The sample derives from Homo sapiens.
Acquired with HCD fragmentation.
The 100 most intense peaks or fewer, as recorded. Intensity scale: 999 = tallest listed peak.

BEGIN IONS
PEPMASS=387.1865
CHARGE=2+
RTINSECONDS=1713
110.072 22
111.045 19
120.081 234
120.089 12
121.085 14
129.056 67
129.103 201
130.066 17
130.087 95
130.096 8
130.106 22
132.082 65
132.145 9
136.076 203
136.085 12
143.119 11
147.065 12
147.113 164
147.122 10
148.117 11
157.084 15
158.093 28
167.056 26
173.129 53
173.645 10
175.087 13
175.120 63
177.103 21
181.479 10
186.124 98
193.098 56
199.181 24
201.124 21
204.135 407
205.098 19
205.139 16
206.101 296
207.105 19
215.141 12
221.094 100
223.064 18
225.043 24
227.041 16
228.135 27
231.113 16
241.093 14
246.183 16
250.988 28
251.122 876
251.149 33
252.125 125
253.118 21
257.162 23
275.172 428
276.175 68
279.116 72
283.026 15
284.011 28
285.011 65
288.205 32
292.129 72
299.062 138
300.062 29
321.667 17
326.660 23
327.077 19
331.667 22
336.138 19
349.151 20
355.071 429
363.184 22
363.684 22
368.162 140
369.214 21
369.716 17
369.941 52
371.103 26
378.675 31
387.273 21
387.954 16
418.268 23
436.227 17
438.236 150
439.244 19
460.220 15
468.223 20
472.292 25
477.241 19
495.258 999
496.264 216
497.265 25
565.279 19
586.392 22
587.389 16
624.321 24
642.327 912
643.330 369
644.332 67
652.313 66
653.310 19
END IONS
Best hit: MFGYAGK (99%)
Modified residues: none; Molecular formula: C36H52N8O9S; Precursor error: +0.8 ppm; Matched intensity: 72%; Organism: Homo sapiens; Observed mass: 772.358 Da; Order not fixed by the main ion series: none
Peak identities: {"495.26": "y5", "642.33": "y6", "251.12": "a2", "275.17": "y3", "204.14": "y2", "643.33": "y6 isotope", "120.08": "F immonium", "496.26": "y5 isotope", "136.08": "Y immonium", "129.10": "y1-H2O", "147.11": "y1", "438.24": "y4", "368.16": "internal FGY", "252.13": "a2 isotope", "221.09": "internal GY", "186.12": "y2-H2O", "130.09": "y1-NH3", "292.13": "internal GYA", "279.12": "b2", "276.18": "y3 isotope", "644.33": "y6 2nd isotope", "193.10": "internal GY-CO", "378.68": "p-NH3++", "497.27": "y5 2nd isotope", "257.16": "y3-H2O", "177.10": "internal FG-CO", "349.15": "internal GYAG", "336.14": "b3", "205.10": "internal FG", "321.67": "y6++", "205.14": "y2 isotope", "121.09": "F immonium isotope", "148.12": "y1 isotope"}